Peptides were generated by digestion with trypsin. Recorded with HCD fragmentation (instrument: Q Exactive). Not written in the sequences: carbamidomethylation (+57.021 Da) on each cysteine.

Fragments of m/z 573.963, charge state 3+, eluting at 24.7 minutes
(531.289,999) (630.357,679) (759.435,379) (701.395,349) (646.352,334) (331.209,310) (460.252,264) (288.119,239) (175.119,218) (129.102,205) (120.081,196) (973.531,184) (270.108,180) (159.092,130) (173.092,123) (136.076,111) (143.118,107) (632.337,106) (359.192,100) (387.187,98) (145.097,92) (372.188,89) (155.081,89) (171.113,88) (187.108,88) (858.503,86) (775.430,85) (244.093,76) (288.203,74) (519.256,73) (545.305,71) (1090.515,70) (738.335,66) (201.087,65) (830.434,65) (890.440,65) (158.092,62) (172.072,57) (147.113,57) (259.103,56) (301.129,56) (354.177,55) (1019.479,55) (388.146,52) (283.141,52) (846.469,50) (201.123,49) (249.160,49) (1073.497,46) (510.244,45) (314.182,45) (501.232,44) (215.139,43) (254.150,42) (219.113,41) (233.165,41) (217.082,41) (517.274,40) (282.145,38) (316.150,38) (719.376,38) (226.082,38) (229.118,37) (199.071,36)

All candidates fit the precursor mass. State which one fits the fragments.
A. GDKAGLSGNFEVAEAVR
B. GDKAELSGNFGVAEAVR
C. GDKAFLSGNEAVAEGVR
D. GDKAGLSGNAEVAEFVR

Option C: GDKAFLSGNEAVAEGVR.

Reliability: confident, 99%
Annotation: 120.081 [F immonium], 143.118 [int AV-CO], 158.092 [y1-NH3], 171.113 [int AV], 172.072 [int GN], 173.092 [int EA-CO], 175.119 [y1], 201.087 [int EA], 201.123 [int LS], 219.113 [int AF], 226.082 [int NE-H2O], 244.093 [int NE], 259.103 [int SGN], 283.141 [b3-H2O], 314.182 [y3-NH3], 331.209 [y3], 354.177 [b4-H2O], 372.188 [b4], 388.146 [int SGNE], 460.252 [y4], 510.244 [b10(2+)], 519.256 [b5], 531.289 [y5], 630.357 [y6], 632.337 [b6], 701.395 [y7], 719.376 [b7], 830.434 [y8], 890.440 [b9], 1019.479 [b10], 1073.497 [b11-NH3], 1090.515 [b11]